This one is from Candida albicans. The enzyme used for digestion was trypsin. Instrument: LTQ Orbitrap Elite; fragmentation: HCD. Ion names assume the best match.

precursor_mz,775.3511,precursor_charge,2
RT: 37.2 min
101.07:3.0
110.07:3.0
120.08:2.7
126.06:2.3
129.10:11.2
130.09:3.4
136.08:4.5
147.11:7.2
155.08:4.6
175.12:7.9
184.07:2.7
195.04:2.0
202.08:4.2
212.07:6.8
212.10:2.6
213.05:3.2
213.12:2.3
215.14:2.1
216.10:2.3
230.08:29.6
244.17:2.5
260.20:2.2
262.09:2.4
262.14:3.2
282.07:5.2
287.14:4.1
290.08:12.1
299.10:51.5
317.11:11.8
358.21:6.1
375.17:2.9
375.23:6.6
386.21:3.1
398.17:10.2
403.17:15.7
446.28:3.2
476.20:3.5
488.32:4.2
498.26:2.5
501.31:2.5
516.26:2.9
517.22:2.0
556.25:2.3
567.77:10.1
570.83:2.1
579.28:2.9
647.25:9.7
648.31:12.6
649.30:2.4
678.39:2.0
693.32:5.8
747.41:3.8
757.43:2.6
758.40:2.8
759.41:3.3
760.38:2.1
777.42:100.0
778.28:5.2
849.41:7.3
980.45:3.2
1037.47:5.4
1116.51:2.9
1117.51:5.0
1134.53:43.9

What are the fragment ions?
147.11 → y1 +K
579.28 → y6
693.32 → y7 +N
849.41 → y9 +GV
980.45 → y10 +M
1037.47 → y11 +G
1134.53 → y12 +P
567.77 → y12++
230.08 → b2 +ND
317.11 → b3 +S
129.10 → y1-H2O
130.09 → y1-NH3
1116.51 → y12-H2O
1117.51 → y12-NH3
212.07 → b2-H2O
213.05 → b2-NH3
299.10 → b3-H2O
398.17 → b4-H2O
202.08 → a2
155.08 → int(PG)

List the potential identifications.
#1 NDSVPGMGVNNSSGSK: 0.99